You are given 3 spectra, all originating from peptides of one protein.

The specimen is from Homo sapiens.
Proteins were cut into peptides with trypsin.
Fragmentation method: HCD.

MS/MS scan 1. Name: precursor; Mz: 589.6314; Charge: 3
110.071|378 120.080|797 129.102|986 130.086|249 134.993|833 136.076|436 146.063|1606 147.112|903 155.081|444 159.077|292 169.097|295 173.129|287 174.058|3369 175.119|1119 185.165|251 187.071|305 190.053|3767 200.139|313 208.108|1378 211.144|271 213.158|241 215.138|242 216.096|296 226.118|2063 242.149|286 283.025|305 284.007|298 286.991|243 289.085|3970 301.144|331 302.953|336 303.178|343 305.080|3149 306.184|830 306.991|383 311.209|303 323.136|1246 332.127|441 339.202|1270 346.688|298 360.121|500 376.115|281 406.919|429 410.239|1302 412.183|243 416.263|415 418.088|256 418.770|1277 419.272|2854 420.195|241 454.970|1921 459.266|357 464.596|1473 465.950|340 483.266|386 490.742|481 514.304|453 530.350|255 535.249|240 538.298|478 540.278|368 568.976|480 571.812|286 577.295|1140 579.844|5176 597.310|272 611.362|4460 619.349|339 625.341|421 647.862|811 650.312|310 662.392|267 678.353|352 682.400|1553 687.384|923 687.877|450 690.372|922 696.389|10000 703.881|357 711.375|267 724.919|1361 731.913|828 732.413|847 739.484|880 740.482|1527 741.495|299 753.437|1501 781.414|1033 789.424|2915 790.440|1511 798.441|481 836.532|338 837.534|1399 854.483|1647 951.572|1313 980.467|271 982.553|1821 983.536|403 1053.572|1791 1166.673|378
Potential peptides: {"[Acetyl]-M[Oxidation]DAPGALAQTAAPGPGRK": "99%"}
Ions assigned: 129.102 y1-H2O; 130.086 y1-NH3; 147.112 y1; 190.053 b1; 226.118 int. APG; 242.149 int. GAL; 305.080 b2; 306.184 y6++; 339.202 int. PGAL; 376.115 b3; 410.239 int. PGALA; 464.596 y15+++; 483.266 y10-NH3++; 514.304 y5; 538.298 int. PGALAQ; 611.362 y6; 619.349 y13++; 647.862 y14++; 650.312 b7-CH4SO; 682.400 y7; 687.384 y15-H2O++; 687.877 y15-NH3++; 696.389 y15++; 731.913 y16++; 732.413 y16++ isotope; 753.437 y8; 789.424 y17++; 854.483 y9; 982.553 y10; 1053.572 y11; 1166.673 y12

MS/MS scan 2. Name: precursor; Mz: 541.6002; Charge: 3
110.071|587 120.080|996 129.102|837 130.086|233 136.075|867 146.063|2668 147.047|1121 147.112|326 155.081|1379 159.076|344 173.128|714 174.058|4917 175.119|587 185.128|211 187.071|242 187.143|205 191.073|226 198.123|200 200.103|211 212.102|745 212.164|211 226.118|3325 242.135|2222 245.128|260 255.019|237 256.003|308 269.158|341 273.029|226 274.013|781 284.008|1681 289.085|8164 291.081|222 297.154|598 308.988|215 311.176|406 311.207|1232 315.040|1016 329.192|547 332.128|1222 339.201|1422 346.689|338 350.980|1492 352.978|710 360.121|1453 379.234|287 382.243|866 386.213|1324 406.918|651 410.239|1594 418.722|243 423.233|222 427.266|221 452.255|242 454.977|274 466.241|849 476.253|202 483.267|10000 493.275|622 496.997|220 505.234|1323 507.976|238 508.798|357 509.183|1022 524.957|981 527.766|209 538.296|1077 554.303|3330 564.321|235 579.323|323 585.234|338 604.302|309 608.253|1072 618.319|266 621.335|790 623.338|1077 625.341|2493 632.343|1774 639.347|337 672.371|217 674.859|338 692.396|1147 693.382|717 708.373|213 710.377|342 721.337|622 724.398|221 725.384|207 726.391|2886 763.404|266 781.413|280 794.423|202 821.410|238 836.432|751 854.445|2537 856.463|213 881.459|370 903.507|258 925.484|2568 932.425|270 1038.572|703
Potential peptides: {"[Acetyl]-MDAPGALAQTAAPGPGR": "99%"}
Ions assigned: 146.063 a1; 155.081 int. PG; 159.076 int. DA-CO; 174.058 b1; 175.119 y1; 185.128 int. AL; 187.071 int. DA; 200.103 int. AQ; 212.102 int. GPG; 226.118 int. APG; 242.135 y5++; 289.085 b2; 297.154 int. APGA; 329.192 y3; 332.128 a3; 339.201 int. PGAL; 360.121 b3; 386.213 y4; 410.239 int. PGALA; 418.722 y9-H2O++; 466.241 y5-NH3; 483.267 y5; 538.296 int. PGALAQ; 554.303 y6; 585.234 b6; 623.338 y14-H2O++; 625.341 y7; 632.343 y14++; 708.373 y8-H2O; 726.391 y8; 836.432 y9-H2O; 854.445 y9; 925.484 y10; 1038.572 y11

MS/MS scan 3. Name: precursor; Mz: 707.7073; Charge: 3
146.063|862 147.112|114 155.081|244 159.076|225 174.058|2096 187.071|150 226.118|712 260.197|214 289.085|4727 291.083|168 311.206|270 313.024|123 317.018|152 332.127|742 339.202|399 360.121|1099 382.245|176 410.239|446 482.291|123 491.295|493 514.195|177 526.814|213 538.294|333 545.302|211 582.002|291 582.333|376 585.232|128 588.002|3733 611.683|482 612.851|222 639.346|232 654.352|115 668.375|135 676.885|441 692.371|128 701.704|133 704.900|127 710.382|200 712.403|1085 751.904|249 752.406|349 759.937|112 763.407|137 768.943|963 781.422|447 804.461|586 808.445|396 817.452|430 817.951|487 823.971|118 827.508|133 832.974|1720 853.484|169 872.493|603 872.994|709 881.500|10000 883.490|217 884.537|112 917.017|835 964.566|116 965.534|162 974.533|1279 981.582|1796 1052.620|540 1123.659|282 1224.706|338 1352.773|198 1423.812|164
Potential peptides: {"[Acetyl]-MDAPGALAQTAAPGPGRKELK": "99%"}
Ions assigned: 146.063 a1; 147.112 y1; 155.081 int. PG; 159.076 int. DA-CO; 174.058 b1; 187.071 int. DA; 226.118 int. APG; 260.197 y2; 289.085 b2; 332.127 a3; 339.202 int. PGAL; 360.121 b3; 410.239 int. PGALA; 482.291 y9-H2O++; 491.295 y9++; 514.195 b5; 526.814 y10++; 538.294 int. PGALAQ; 585.232 b6; 588.002 y18+++; 611.683 y19+++; 612.851 y12++; 668.375 y13-NH3++; 676.885 y13++; 701.704 prec-H2O+++; 712.403 y14++; 759.937 y15-H2O++; 768.943 y15++; 804.461 y16++; 823.971 y17-H2O++; 827.508 y7; 832.974 y17++; 872.493 y18-H2O++; 872.994 y18-NH3++; 881.500 y18++; 884.537 y8; 917.017 y19++; 965.534 y20-H2O++; 974.533 y20++; 981.582 y9; 1052.620 y10; 1123.659 y11; 1224.706 y12; 1352.773 y13; 1423.812 y14

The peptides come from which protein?
Rho-related GTP-binding protein RhoF (RHOF, Q9HBH0).

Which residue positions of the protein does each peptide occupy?
MDAPGALAQTAAPGPGR (1-17), MDAPGALAQTAAPGPGRK (1-18), MDAPGALAQTAAPGPGRKELK (1-21).

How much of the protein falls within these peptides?
21 out of 211 residues (10%).